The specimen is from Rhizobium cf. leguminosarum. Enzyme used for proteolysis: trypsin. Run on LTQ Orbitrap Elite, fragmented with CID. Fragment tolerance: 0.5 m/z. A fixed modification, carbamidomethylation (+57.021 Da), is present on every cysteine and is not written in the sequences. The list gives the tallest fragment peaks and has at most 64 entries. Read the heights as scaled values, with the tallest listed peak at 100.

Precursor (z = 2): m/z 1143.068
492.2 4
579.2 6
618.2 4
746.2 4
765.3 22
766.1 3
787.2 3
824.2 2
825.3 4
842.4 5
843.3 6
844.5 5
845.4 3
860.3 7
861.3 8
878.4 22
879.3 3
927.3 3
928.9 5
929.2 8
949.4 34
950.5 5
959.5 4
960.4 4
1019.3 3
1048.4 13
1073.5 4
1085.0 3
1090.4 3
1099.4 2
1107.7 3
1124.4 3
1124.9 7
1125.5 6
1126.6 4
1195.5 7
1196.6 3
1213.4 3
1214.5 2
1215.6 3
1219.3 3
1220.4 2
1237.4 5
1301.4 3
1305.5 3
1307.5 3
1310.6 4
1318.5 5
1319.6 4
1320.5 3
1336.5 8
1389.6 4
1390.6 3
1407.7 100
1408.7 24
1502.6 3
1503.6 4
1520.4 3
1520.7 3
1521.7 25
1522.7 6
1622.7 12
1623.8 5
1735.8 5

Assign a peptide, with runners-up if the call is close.
YLGSELTNPDFVALGESFGIR 0.90

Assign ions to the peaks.
y4 492.2; y5 579.2; y7 765.3; y7 13C 766.1; b8-NH3 861.3; b8 or y8 878.4; y9 949.4; y9 13C 950.5; y10 1048.4; b10-NH3 1073.5; b10 1090.4; y11 1195.5; y11 13C 1196.6; b11 1237.4; y12 1310.6; b12-H2O 1318.5; b12 1336.5; y13 1407.7; y13 13C 1408.7; b14-H2O 1502.6; b14 1520.7; y14 1521.7; y14 13C 1522.7; y15 1622.7; y15 13C 1623.8; y16 1735.8